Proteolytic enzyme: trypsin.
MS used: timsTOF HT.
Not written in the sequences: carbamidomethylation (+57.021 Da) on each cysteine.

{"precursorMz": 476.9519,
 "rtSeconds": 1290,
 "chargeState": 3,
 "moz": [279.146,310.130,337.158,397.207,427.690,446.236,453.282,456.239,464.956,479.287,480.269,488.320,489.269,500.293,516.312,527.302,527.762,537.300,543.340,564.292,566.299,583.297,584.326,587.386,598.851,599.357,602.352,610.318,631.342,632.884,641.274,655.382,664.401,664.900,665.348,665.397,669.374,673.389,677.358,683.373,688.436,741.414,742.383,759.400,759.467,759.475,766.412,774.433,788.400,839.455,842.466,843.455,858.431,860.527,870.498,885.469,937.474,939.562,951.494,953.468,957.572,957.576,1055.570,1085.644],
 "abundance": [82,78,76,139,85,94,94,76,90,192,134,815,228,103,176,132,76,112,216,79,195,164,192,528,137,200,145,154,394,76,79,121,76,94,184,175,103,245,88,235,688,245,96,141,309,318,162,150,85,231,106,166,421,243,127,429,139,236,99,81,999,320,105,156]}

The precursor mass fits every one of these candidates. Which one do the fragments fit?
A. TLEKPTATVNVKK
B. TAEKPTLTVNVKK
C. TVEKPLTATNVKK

A. In terms of matched b and y ions, the counts are 12 for A, 7 for B and 3 for C.

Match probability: 99%
Peaks accounted for: [(479.29, "y9(2+)"), (488.32, "y4"), (543.34, "y10(2+)"), (587.39, "y5"), (598.85, "y11-18(2+)"), (599.36, "y11-17(2+)"), (664.40, "y12(2+)"), (664.90, "y12(2+) iso1"), (688.44, "y6"), (741.41, "b7"), (759.48, "y7"), (842.47, "b8"), (860.53, "y8"), (939.56, "y9-18"), (957.57, "y9"), (1055.57, "b10")]